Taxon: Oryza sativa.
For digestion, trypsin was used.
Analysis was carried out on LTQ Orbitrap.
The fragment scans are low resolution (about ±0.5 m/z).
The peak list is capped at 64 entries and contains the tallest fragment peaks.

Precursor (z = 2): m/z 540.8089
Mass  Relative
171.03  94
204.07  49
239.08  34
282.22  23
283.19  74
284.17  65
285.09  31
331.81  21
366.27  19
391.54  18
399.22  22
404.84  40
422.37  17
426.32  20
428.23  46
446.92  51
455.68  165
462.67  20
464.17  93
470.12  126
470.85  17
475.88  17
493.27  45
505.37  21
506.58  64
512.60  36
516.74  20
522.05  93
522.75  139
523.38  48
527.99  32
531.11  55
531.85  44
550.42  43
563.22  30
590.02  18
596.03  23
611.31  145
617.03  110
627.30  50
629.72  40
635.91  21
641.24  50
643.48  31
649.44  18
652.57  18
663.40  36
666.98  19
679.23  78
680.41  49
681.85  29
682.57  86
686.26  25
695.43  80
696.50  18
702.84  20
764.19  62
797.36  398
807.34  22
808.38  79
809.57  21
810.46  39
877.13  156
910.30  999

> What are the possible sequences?
#1 AVLDAFFLGK (very high, 99%)

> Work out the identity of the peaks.
y2+ = 204.07; y4+ = 464.17; y5+ = 611.31; y6+ = 682.57; y7+ = 797.36; y8+ = 910.30; y8++ = 455.68; b2+ = 171.03; b5+ = 470.12; b6+ = 617.03; b7+ = 764.19; b8+ = 877.13